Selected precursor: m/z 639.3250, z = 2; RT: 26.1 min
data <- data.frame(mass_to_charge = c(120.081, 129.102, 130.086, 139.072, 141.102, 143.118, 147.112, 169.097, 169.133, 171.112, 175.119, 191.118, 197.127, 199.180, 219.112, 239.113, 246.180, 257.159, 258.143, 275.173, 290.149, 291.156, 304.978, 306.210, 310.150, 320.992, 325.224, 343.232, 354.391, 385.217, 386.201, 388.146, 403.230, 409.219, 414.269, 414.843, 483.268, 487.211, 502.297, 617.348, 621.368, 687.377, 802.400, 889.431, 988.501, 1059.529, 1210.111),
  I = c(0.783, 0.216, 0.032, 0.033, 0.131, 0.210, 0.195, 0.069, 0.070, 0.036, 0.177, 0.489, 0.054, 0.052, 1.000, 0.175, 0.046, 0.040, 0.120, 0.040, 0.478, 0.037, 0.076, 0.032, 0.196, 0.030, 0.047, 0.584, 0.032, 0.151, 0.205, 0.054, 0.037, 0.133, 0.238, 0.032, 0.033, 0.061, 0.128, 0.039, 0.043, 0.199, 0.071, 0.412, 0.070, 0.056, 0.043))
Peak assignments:
| m/z | ion |
|---|---|
| 147.112 | y1 |
| 275.173 | y2 |
| 403.230 | y3 |
| 502.297 | y4 |
| 687.377 | y6 |
| 802.400 | y7 |
| 889.431 | y8 |
| 988.501 | y9 |
| 1059.529 | y10 |
| 219.112 | b2 |
| 290.149 | b3 |
| 129.102 | y1-18 |
| 130.086 | y1-17 |
| 257.159 | y2-18 |
| 258.143 | y2-17 |
| 385.217 | y3-18 |
| 386.201 | y3-17 |
| 191.118 | a2 |
| 143.118 | int. AV-28 |
| 171.112 | int. AV |
| 388.146 | int. SDGQ |
| 120.081 | immonium F |
Sequence: FAAVSDGQVQQK (confident, 99%)
Formula: C55H88N16O19
Mass error: -4.5 ppm
Protein match: HEAT repeat-containing protein 1 (Heatr1, G3X9B1)
Neutral mass: 1276.635 Da
Order not fixed by the main ion series: F1-A2, G7-Q8

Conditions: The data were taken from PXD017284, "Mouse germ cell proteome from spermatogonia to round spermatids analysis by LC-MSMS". The origin of the sample is Mus musculus. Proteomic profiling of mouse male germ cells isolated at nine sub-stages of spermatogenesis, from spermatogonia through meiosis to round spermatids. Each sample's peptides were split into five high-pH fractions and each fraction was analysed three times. Sample details: material: male germ cells; fraction: fraction 5. Digestion of the proteins employed trypsin. Instrument: Q Exactive HF, HCD.